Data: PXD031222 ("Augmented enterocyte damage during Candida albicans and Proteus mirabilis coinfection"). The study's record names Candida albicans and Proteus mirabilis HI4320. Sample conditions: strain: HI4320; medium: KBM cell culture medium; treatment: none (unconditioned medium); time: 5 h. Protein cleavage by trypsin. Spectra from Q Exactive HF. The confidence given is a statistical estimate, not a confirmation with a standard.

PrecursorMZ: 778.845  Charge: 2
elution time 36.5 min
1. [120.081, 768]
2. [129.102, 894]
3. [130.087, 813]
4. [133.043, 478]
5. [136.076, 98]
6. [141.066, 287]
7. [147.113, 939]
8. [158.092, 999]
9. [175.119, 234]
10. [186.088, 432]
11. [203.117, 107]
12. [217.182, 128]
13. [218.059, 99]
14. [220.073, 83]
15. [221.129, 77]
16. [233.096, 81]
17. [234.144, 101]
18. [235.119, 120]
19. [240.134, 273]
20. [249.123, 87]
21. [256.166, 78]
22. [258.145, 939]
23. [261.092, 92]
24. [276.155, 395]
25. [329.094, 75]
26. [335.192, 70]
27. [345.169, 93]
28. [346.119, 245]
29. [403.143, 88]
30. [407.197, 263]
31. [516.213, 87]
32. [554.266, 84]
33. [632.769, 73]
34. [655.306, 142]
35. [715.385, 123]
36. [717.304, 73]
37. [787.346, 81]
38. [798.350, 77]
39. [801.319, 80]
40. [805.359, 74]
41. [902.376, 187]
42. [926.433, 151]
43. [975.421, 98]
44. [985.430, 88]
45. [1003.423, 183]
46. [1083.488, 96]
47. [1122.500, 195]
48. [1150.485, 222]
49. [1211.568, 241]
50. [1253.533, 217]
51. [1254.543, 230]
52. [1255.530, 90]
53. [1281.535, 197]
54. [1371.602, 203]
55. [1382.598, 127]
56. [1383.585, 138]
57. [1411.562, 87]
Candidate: NAC[Carbamidomethyl]GIDRDTFMEK [high]
Modified residues: carbamidomethylation on C3
Calculated mass: 1555.6759 Da
Explained intensity: 78%
Protein: UDP-4-amino-4-deoxy-L-arabinose--oxoglutarate aminotransferase (arnB, B4ETL5)
Residues: 300-312
Organism: Proteus mirabilis
Neutral mass: 1555.675 Da
Ions assigned:
158.09 a2
147.11 y1
258.15 y2-H2O
129.10 y1-H2O
130.09 y1-NH3
120.08 immonium F
133.04 immonium C(cam)
186.09 b2
276.16 y2
407.20 y3
346.12 b3
1211.57 y10
1254.54 a11 isotope
1150.49 b10
1253.53 a11
1371.60 y11
1281.54 b11
1122.50 a10
902.38 b8
1003.42 b9
926.43 y7
655.31 y5
218.06 internal C[Carbamidomethyl]G
261.09 internal ME
403.14 b4
985.43 b9-H2O
249.12 internal TF
554.27 y4
233.10 internal ME-CO
787.35 b7
221.13 internal TF-CO
329.09 b3-NH3
632.77 b11-NH3^2